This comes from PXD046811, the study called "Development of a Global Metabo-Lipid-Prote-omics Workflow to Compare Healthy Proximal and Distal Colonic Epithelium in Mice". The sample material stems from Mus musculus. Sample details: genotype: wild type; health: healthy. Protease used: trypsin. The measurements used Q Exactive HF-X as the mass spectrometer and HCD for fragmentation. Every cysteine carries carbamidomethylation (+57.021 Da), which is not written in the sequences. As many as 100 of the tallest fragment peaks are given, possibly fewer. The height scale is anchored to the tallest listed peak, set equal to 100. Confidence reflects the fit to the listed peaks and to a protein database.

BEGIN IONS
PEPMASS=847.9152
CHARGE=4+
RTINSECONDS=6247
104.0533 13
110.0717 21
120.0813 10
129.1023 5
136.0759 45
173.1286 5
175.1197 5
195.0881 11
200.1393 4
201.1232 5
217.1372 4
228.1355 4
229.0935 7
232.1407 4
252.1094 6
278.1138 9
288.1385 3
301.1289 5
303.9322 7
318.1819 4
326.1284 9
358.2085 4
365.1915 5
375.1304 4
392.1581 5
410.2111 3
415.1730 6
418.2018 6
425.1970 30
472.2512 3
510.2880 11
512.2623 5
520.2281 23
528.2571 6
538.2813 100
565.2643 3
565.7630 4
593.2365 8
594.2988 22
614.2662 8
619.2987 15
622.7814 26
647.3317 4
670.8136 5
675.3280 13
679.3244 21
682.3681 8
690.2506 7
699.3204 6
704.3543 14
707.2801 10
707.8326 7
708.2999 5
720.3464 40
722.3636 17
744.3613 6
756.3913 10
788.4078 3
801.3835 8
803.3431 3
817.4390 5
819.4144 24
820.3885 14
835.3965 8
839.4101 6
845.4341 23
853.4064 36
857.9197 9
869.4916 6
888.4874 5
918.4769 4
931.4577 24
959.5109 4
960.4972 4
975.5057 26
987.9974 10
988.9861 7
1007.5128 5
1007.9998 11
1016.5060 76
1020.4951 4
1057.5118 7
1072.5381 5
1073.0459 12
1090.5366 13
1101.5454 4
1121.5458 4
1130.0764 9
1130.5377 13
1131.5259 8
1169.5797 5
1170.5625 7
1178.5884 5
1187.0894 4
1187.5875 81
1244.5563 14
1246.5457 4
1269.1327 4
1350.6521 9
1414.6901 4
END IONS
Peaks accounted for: 175.12 = y1, 520.23 = y4, 619.30 = y5, 720.35 = y6, 819.41 = y7, 410.21 = y7^2, 918.48 = y8, 975.51 = y9, 1090.54 = y10, 1187.59 = y11, 594.30 = y11^2, 1350.65 = y12, 744.36 = y13^2, 801.38 = y14^2, 857.92 = y15^2, 931.46 = y16^2, 988.00 = y17^2, 1016.51 = y18^2, 1073.05 = y19^2, 1130.08 = y20^2, 1187.09 = y21^2, 195.09 = b2, 326.13 = b3, 425.20 = b4, 538.28 = b5, 722.36 = b7, 853.41 = b8, 565.76 = b10^2, 1244.56 = b11, 622.78 = b11^2, 679.32 = b12^2, 707.83 = b13^2, 1101.55 = b19^2, 252.11 = y4-NH3^2, 1169.58 = y11-H2O, 1170.56 = y11-NH3, 1007.51 = y18-H2O^2, 1008.00 = y18-NH3^2, 1121.55 = y20-NH3^2, 1178.59 = y21-NH3^2, 704.35 = b7-H2O, 835.40 = b8-H2O, 418.20 = b8-H2O^2, 614.27 = b11-NH3^2, 670.81 = b12-NH3^2, 699.32 = b13-NH3^2, 510.29 = a5, 173.13 = internal VT-CO, 200.14 = internal NL-CO, 201.12 = internal VT, 228.14 = internal NL, 229.09 = internal NN, 278.11 = internal YN, 288.14 = internal GMV, 301.13 = internal HY, 318.18 = internal GLF, 365.19 = internal INH, 392.16 = internal YNN, 415.17 = internal NHY, 512.26 = internal FINH, 528.26 = internal INHY, 593.24 = internal PSMYN, 707.28 = internal PSMYNN, 104.05 = M immonium, 110.07 = H immonium, 120.08 = F immonium, 136.08 = Y immonium
Putative IDs:
1. HGMVIPSMYNNLGLFINHYPN(+0.98)GVVTVNCAR (firm, 99%)
Theoretical neutral mass: 3387.6315 Da
Precursor mass error: +0.1 ppm
Intensity explained: 82%
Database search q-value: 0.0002
From protein: Periostin (Postn, Q62009)
Residues: 183-212